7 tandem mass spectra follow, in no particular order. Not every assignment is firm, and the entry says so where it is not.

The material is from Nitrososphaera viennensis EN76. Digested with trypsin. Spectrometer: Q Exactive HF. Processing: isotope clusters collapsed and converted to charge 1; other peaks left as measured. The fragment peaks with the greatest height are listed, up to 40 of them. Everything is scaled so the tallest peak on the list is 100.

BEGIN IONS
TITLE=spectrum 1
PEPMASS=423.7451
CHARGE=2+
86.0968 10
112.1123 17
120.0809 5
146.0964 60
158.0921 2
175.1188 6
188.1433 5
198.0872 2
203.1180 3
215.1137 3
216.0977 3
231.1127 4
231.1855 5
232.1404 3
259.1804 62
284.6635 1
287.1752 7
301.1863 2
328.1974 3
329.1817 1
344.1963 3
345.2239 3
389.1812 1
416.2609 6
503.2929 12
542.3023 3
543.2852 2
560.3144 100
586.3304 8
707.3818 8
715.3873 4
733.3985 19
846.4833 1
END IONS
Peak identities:
y6: 560.3144
a2: 259.1804
a1: 112.1123
y5: 503.2929
imm. L/I: 86.0968
y7: 707.3818
b2: 287.1752
y1: 175.1188
y4: 416.2609
imm. F: 120.0809
y6-H2O: 542.3023
y3: 345.2239
y3-NH3: 328.1974
y2: 232.1404
b3: 344.1963
internal GSA: 216.0977
y2-NH3: 215.1137
internal GSA-H2O: 198.0872
y6-NH3: 543.2852
y1-NH3: 158.0921
internal GSAL: 329.1817
parent: 846.4833
Top hit: (+26.02)-IFGSALGR [low]

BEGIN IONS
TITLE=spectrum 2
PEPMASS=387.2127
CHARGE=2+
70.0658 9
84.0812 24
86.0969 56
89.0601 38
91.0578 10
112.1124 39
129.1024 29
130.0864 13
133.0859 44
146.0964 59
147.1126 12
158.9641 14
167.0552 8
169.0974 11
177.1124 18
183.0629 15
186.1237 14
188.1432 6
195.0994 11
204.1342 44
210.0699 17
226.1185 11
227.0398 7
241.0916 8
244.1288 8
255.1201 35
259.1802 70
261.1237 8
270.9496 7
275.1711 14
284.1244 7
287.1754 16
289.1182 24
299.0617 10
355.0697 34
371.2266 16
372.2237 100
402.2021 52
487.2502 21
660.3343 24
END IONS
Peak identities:
y4: 372.2237
a2: 259.1802
imm. L/I: 86.0969
b3: 402.2021
y2: 204.1342
a1: 112.1124
y1-H2O: 129.1024
imm. K-NH3: 84.0812
y5: 487.2502
b2: 287.1754
y3: 275.1711
y2-H2O: 186.1237
y1-NH3: 130.0864
y1: 147.1126
internal PA: 169.0974
internal PAG: 226.1185
imm. P: 70.0658
y5++: 244.1288
internal DPA: 284.1244
Top hit: (+26.02)-IFDPAGK [medium]

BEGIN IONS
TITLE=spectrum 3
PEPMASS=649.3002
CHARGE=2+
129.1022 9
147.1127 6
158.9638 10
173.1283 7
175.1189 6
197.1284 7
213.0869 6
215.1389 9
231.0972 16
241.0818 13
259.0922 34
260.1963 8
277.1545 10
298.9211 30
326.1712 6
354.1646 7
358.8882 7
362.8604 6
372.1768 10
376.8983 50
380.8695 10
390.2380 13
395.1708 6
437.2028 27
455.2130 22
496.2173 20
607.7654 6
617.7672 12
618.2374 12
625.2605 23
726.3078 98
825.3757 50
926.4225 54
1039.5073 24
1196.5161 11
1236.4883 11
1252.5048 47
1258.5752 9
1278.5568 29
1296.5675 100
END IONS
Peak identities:
y6: 726.3078
y8: 926.4225
y7: 825.3757
b2: 259.0922
y9: 1039.5073
y5: 625.2605
b4-H2O: 455.2130
y4: 496.2173
a2: 231.0972
b2-H2O: 241.0818
b3: 372.1768
internal LT: 215.1389
internal LT-H2O: 197.1284
b3-H2O: 354.1646
y3: 395.1708
y1: 175.1189
Top hit: EELTVTETGM(+31.99)R [fairly high]
Modified residues: dioxidation on M10
Backbone bonds with an ion: 8 of 10
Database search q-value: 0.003
Residues whose order the peaks leave open: G9-M10

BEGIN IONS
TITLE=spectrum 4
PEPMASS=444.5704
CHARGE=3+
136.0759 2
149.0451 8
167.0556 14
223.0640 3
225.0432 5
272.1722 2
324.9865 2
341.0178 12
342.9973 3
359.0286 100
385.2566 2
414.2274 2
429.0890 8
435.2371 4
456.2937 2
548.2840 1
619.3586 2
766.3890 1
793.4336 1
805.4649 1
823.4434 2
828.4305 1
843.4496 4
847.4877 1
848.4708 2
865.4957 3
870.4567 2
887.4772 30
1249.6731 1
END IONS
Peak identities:
y4: 456.2937
imm. Y: 136.0759
y5: 619.3586
y2: 272.1722
y3: 385.2566
y6: 766.3890
b5-NH3: 548.2840
Top hit: QSHIVM(+15.99)YAIPR with an M+1 precursor [fairly high]
Modified residues: oxidation on M6
Backbone bonds with an ion: 5 of 10
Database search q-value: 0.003
Residues whose order the peaks leave open: Q1-V5, P10-R11

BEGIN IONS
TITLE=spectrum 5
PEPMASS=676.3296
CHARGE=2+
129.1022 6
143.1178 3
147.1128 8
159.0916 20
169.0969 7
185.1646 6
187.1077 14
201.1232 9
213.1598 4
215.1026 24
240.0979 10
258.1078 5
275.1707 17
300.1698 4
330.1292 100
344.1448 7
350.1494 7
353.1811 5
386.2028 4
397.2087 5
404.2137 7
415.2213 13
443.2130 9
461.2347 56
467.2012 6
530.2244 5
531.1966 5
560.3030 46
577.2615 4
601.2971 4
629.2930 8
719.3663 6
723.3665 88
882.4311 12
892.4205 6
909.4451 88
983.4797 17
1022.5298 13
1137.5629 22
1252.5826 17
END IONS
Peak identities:
b3: 330.1292
y7: 723.3665
y8: 909.4451
y5: 461.2347
y6: 560.3030
b2: 215.1026
y10: 1137.5629
imm. W: 159.0916
y3: 275.1707
y11: 1252.5826
a2: 187.1077
a4: 415.2213
y9: 1022.5298
internal EGA-H2O: 240.0979
y2-NH3: 201.1232
b4: 443.2130
y1: 147.1128
b5: 629.2930
internal WY: 350.1494
internal DDL: 344.1448
y4: 404.2137
y1-H2O: 129.1022
y8-NH3: 892.4205
internal EGA: 258.1078
internal DDLW: 530.2244
y7-H2O++: 353.1811
internal LW: 300.1698
y4-H2O: 386.2028
a5: 601.2971
Top hit: VDDLWYVGEGAK [high]
Modified residues: none
Backbone bonds with an ion: 10 of 11
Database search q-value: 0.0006
Cleavage: one end was not made by the enzyme
Residues whose order the peaks leave open: G10-A11

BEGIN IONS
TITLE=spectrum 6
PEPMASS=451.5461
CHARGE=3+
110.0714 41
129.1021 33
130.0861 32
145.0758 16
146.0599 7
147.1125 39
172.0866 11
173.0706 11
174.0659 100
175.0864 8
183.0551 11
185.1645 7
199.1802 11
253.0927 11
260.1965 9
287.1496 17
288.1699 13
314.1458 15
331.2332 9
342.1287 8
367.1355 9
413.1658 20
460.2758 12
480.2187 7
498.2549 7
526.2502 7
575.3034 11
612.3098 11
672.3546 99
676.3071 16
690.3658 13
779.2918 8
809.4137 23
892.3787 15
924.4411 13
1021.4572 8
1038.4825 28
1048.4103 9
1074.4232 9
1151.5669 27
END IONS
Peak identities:
y1: 147.1125
y1-H2O: 129.1021
y1-NH3: 130.0861
parent++: 676.3071
Top hit: KNM(+15.99)MWNDATPK with an M+1 precursor [very low]; or KNMM(+15.99)WNDATPK with an M+1 precursor [very low]
The peaks do not settle the modification site.

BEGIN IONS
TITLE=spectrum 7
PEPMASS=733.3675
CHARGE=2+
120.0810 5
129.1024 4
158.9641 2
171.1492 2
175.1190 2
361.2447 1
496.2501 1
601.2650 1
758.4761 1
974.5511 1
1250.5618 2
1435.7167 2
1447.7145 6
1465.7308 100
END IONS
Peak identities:
parent: 1465.7308
imm. F: 120.0810
y1: 175.1190
y11-NH3: 1250.5618
a2: 171.1492
y4: 496.2501
Top hit: VVSIYSLGESSFR with a sodium ion in place of a proton (+21.982 Da); the site is not settled [low]